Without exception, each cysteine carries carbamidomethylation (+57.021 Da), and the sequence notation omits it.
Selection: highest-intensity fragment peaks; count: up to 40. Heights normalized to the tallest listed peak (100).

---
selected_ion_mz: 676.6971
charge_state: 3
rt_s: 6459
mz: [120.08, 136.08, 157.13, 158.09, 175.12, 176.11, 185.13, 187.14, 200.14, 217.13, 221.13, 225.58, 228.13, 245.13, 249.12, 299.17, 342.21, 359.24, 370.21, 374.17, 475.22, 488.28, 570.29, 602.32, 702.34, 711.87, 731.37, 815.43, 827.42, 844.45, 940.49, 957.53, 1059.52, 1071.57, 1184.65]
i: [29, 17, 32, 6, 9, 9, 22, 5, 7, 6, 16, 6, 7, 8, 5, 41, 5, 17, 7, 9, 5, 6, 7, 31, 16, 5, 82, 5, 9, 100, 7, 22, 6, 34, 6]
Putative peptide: ALNAPFETLNILENEALR
Est. probability: 99%
Close rivals: n/a
Calculated mass: 2027.0688 Da; Precursor error: +0.4 ppm; Intensity explained: 80%; Organism: Solanum lycopersicum; Observed mass: 2027.069 Da; Order not fixed by the main ion series: A1-L2, P5-N10, A16-L17
Explained peaks:
175.12,y_1
359.24,y_3
488.28,y_4
602.32,y_5
731.37,y_6
844.45,y_7
957.53,y_8
185.13,b_2
299.17,b_3
370.21,b_4
158.09,y_1-NH3
342.21,y_3-NH3
827.42,y_7-NH3
940.49,b_9-NH3
157.13,a_2
200.14,internal LN-CO
217.13,internal PF-CO
228.13,internal LN
245.13,internal PF
374.17,internal PFE
475.22,internal PFET
702.34,internal PFETLN
120.08,imm. F

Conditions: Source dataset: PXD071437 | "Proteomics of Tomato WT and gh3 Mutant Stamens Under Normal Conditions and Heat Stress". The sample originates from Solanum lycopersicum. The sample: strain: Micro-Tom; material: stamens from 10 mm floral buds. The peptides come from proteins digested with trypsin. Instrument: Q Exactive.